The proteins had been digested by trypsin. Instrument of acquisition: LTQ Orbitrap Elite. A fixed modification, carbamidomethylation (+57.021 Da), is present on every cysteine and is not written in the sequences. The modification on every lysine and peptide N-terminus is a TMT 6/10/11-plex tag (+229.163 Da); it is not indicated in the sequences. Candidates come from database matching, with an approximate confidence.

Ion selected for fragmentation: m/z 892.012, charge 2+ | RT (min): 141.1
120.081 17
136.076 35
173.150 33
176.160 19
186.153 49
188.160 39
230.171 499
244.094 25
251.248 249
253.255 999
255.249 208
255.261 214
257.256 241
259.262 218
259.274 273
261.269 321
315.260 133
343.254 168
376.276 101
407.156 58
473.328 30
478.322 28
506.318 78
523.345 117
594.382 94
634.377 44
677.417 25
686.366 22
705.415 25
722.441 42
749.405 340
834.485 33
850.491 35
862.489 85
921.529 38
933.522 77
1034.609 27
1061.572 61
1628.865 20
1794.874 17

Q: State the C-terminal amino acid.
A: Lysine, written K.

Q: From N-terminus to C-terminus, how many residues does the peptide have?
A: It contains 11 residues.

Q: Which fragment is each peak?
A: y1 376.28, y2 523.35, y3 594.38, y4 722.44, y6 921.53, b1 343.25, b2 506.32, b3 634.38, b4 749.41, b5 862.49, b6 933.52, y4-NH3 705.42, a1 315.26, a2 478.32, internal-YQD 407.16, immonium F 120.08, immonium Y 136.08, tag ion 230.17

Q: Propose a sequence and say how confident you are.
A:
  LYQDIAQQAFK (confident, 99%)